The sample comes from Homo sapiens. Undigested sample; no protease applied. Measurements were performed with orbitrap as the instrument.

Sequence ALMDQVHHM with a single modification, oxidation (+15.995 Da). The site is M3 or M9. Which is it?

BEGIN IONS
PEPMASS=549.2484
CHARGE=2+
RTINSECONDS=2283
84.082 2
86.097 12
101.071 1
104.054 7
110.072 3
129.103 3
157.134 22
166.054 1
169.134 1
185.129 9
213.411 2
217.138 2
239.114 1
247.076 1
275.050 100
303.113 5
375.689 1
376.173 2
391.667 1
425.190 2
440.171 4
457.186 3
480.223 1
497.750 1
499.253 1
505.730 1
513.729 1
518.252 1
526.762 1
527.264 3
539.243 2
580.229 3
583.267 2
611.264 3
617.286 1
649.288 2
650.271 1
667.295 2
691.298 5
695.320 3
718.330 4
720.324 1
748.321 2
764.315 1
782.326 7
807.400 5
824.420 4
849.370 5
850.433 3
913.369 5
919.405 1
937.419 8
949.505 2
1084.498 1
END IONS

Modification site M9, peptide ALMDQVHHM(+15.99). Supporting ion data: y2 at 303.113, y3 at 440.171 and y6 at 782.326. Fit: M9, not M3.

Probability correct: 0.99
Matched peaks: a2 = 157.13; imm L/I = 86.10; b2 = 185.13; y6 = 782.33; imm M = 104.05; y2 = 303.11; y7-CH4SO = 849.37; y7 = 913.37; y3 = 440.17; y6-CH4SO = 718.33; y7++ = 457.19; imm H = 110.07; y4 = 539.24; y3-CH4SO = 376.17; y5 = 667.30; y7-CH4SO++ = 425.19; int DQVH = 480.22; y6++ = 391.67; y2-CH4SO = 239.11; y1 = 166.05; y8++ = 513.73; y5-NH3 = 650.27; imm Q = 101.07; y6-H2O = 764.32